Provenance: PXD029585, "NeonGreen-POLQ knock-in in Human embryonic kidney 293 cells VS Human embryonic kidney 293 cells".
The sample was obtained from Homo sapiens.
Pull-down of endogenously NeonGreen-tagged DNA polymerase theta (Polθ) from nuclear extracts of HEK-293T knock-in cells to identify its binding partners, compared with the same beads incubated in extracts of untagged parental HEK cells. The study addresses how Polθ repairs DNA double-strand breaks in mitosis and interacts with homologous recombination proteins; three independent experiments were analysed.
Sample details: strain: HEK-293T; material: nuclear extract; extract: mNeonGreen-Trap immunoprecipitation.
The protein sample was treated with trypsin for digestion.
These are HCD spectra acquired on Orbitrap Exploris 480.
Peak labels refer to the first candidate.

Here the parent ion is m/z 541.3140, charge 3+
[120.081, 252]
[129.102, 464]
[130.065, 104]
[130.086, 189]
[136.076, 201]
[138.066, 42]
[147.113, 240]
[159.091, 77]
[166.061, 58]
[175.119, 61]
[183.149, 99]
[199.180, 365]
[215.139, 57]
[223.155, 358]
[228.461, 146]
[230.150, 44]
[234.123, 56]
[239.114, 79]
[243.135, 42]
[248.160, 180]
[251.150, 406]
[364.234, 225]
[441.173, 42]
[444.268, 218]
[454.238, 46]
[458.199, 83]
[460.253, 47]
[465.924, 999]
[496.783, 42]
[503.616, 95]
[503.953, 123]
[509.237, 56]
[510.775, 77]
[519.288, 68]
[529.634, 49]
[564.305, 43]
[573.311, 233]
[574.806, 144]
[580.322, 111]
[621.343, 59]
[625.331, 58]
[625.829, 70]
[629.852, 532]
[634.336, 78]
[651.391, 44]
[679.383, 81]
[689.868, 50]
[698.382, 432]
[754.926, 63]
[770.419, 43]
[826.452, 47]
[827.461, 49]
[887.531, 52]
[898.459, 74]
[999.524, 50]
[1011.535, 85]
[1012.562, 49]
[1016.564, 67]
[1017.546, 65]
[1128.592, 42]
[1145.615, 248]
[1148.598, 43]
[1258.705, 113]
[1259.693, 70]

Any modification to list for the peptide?
No, none.

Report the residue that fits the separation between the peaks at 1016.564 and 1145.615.
They sit 129.051 apart, and that matches glutamate (E) (residue mass 129.043).

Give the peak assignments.
147.113 -> y1, 248.160 -> y2, 887.531 -> y7, 444.268 -> y7^2, 1016.564 -> y8, 1145.615 -> y9, 573.311 -> y9^2, 1258.705 -> y10, 629.852 -> y10^2, 698.382 -> y11^2, 465.924 -> y11^3, 754.926 -> y12^2, 503.616 -> y12^3, 364.234 -> b3, 129.102 -> y1-H2O, 130.086 -> y1-NH3, 230.150 -> y2-H2O, 1128.592 -> y9-NH3, 564.305 -> y9-H2O^2, 621.343 -> y10-NH3^2, 689.868 -> y11-NH3^2, 679.383 -> b11-NH3^2, 199.180 -> a2, 509.237 -> int. HIEE, 503.953 -> y12^3 isotope

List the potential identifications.
LLHIEELRELQTK
Confidence: 0.99